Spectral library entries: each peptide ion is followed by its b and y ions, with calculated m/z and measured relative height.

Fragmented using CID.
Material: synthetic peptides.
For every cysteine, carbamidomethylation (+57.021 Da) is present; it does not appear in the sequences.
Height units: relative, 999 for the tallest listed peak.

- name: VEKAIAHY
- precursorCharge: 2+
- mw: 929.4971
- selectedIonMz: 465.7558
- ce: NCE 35
831.4359 | 80 <y7> / 749.4304 | 150 <b7> / 702.3933 | 869 <y6> / 612.3715 | 140 <b6> / 574.2984 | 789 <y5> / 541.3344 | 170 <b5> / 503.2613 | 270 <y4> / 428.2504 | 180 <b4>
416.2216 | 220 <y7++> / 390.1772 | 260 <y3> / 375.2189 | 999 <b7++> / 357.2133 | 120 <b3> / 351.7003 | 799 <y6++> / 319.1401 | 230 <y2> / 229.1183 | 370 <b2> / 182.0812 | 90 <y1>
$$$$

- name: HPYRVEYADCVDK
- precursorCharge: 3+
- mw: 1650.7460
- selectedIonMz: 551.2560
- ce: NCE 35
870.3662 | 20 <y7> / 757.8508 | 999 <y12++> / 753.3275 | 80 <b12++> / 709.3245 | 80 <y11++> / 695.8141 | 30 <b11++> / 646.2798 | 30 <b10++> / 636.2657 | 10 <y5> / 566.2645 | 50 <b9++>
521.2388 | 70 <y4> / 473.2325 | 10 <b7++> / 262.1397 | 20 <y2> / 235.1190 | 20 <b2>
$$$$

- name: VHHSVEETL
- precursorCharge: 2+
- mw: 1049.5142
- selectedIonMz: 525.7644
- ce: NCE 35
919.4268 | 40 <b8> / 818.3792 | 190 <b7> / 814.3941 | 20 <y7> / 689.3365 | 90 <b6> / 560.2939 | 50 <b5> / 491.2348 | 30 <y4> / 461.2256 | 20 <b4> / 460.2170 | 999 <b8++>
409.6932 | 50 <b7++> / 374.1935 | 20 <b3> / 362.1922 | 20 <y3> / 345.1719 | 10 <b6++> / 237.1346 | 30 <b2> / 233.1496 | 100 <y2>
$$$$

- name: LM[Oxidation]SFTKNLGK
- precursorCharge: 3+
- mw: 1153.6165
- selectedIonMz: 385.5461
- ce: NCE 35
660.4039 | 40 <y6> / 596.2748 | 20 <b5> / 559.3562 | 20 <y5> / 521.2735 | 829 <y9++> / 504.7628 | 30 <b9++> / 495.2272 | 20 <b4> / 476.2520 | 20 <b8++> / 447.7558 | 999 <y8++>
431.2613 | 110 <y4> / 419.7100 | 10 <b7++> / 404.2398 | 30 <y7++> / 348.1588 | 20 <b3> / 330.7056 | 40 <y6++> / 317.2183 | 30 <y3> / 280.1818 | 10 <y5++> / 261.1267 | 100 <b2>
204.1343 | 30 <y2> / 147.1128 | 20 <y1>
$$$$

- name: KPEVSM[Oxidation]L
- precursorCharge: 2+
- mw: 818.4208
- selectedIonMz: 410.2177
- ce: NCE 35
691.3331 | 10 <y6> / 688.3334 | 999 <b6> / 594.2803 | 60 <y5> / 541.2980 | 120 <b5> / 465.2378 | 30 <y4> / 454.2660 | 320 <b4> / 366.1693 | 290 <y3> / 355.1976 | 50 <b3>
344.6703 | 220 <b6++> / 279.1373 | 120 <y2> / 226.1550 | 80 <b2> / 132.1019 | 180 <y1>
$$$$

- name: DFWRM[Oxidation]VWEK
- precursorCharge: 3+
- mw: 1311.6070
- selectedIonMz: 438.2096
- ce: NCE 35
708.3385 | 20 <y5> / 605.2831 | 20 <b4> / 599.2973 | 20 <y8++> / 583.7581 | 20 <b8++> / 561.3031 | 50 <y4> / 525.7631 | 999 <y7++> / 519.2368 | 20 <b7++> / 462.2347 | 130 <y3>
449.1819 | 20 <b3> / 432.7234 | 120 <y6++> / 426.1971 | 120 <b6++> / 376.6629 | 30 <b5++> / 354.6729 | 20 <y5++> / 303.1452 | 20 <b4++> / 276.1554 | 10 <y2> / 263.1026 | 170 <b2>
$$$$

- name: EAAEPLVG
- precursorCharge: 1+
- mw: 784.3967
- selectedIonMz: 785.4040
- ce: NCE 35
710.3719 | 999 <b7> / 611.3035 | 120 <b6> / 585.3243 | 20 <y6> / 514.2871 | 30 <y5> / 401.1667 | 20 <b4> / 385.2445 | 350 <y4>
$$$$